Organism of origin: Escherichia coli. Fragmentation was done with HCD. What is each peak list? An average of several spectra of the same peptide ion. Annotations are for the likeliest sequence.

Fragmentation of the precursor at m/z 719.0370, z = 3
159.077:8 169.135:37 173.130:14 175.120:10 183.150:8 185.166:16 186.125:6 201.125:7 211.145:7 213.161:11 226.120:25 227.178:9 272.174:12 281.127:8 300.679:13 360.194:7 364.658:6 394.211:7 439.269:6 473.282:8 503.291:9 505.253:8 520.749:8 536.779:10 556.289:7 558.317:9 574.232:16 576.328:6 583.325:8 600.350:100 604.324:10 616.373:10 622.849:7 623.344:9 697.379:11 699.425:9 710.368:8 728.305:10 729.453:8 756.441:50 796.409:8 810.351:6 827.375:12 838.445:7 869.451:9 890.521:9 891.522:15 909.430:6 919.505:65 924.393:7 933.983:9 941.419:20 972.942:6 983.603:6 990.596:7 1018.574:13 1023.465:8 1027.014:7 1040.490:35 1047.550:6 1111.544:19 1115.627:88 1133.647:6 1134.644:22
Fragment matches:
* 175.12 = y1 +R
* 600.35 = y5
* 300.68 = y5 2+
* 699.43 = y6 +V
* 756.44 = y7 +G
* 919.51 = y8 +Y
* 1018.57 = y9 +V
* 1115.63 = y10 +P
* 558.32 = y10 2+
* 574.23 = b5
* 728.31 = b7 +PG
* 827.38 = b8 +V
* 941.42 = b9 +N
* 1040.49 = b10 +V
* 583.33 = y5-NH3
* 810.35 = b8-NH3
* 924.39 = b9-NH3
* 1023.47 = b10-NH3
* 183.15 = PI-CO internal
* 211.15 = PI internal
* 360.19 = PVY internal
Top hit: MAQENPGVNVPVYGVPINTR - 0.99
Mods: none; Elemental formula: C94H151N27O29S; Calculated monoisotopic mass: 2154.0892 Da; Bonds covered: 11 of 19